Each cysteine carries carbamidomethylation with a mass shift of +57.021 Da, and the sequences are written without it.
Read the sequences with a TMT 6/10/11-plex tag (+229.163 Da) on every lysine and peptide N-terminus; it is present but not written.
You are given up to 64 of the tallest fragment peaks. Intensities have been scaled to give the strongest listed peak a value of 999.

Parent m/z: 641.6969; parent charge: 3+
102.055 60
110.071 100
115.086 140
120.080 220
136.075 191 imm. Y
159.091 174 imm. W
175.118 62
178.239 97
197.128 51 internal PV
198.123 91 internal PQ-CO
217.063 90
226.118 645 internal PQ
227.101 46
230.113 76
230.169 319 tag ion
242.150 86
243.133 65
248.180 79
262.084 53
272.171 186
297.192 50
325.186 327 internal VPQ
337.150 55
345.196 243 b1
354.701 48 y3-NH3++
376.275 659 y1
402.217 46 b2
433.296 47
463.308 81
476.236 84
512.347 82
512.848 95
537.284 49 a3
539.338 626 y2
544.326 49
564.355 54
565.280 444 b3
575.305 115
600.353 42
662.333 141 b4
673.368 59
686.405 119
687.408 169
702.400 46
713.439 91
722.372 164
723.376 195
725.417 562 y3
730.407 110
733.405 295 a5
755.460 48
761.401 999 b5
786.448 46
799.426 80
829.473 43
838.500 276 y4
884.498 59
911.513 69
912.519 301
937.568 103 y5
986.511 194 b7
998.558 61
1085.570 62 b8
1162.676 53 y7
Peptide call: N[+0.9840]GYPVPQVIWYK
Assignment confidence: 0.99
Competing matches: none close
Formula: C88[13C]8H141N17[15N]2O22
Monoisotopic mass: 1922.0708 Da
Precursor error: -1.0 ppm
From protein: Melanoma cell adhesion molecule (MCAM, A0ABI7YS27)
Protein positions: 343-354
Taxon: Felis catus
Measured neutral mass: 1922.069 Da
Order not fixed by the main ion series: P6-Q7

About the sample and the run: Sample source (organism): Felis catus. Recorded for this sample: material: kidney cortex. The peptides come from proteins digested with trypsin. Instrument of acquisition: Orbitrap Fusion Lumos.